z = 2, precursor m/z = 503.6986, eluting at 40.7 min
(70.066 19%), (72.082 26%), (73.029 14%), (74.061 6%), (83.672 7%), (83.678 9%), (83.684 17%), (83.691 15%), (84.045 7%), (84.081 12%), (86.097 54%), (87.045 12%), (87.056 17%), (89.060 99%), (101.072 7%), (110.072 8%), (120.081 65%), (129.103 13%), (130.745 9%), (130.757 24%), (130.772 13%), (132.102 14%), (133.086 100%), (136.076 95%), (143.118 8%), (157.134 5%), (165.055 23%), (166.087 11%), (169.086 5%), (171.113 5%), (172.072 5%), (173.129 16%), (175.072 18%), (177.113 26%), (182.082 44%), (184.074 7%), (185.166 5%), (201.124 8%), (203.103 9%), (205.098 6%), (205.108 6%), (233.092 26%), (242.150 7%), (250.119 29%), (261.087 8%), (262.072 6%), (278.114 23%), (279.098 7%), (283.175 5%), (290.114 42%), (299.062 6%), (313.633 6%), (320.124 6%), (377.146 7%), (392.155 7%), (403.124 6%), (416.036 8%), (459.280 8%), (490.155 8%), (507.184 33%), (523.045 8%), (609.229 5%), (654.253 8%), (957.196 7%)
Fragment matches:
| m/z | ion |
|---|---|
| 136.076 | immonium Y |
| 120.081 | immonium F |
| 182.082 | y1 |
| 507.184 | b4 |
| 250.119 | a2 |
| 278.114 | b2 |
| 87.056 | a1 |
| 261.087 | b2-17 |
| 490.155 | b4-17 |
| 654.253 | b5 |
| 279.098 | y2-17 |
| 377.146 | int. NDF |
| 392.155 | b3 |
| 320.124 | int. DFG |
Leading candidate: NYNDFGNY (confident)
Theoretical neutral mass: 1005.3828 Da | Error: -0.2 ppm | Backbone bonds with an ion: 5 of 7 | Measured neutral mass: 1005.383 Da | Order taken from the database: N1-Y2, G6-N7

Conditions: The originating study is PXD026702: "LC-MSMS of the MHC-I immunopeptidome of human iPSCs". Organism of origin: Homo sapiens. The study profiles MHC class I-presented peptides of human induced pluripotent stem cells to find pluripotency-associated peptides that could serve as shared tumor-specific antigens. Three iPSC lines were analysed either untreated or after interferon gamma treatment to raise MHC-I levels, each in two technical injections. Experimental condition: strain: hiPSC22; material: cells; treatment: interferon gamma; dose: 40 ng/mL; time: 72 hours; extract: MHC class I immunoprecipitation (W6/32). No digest: the peptides were measured without adding a protease. Mass spectrometer: Q Exactive HF.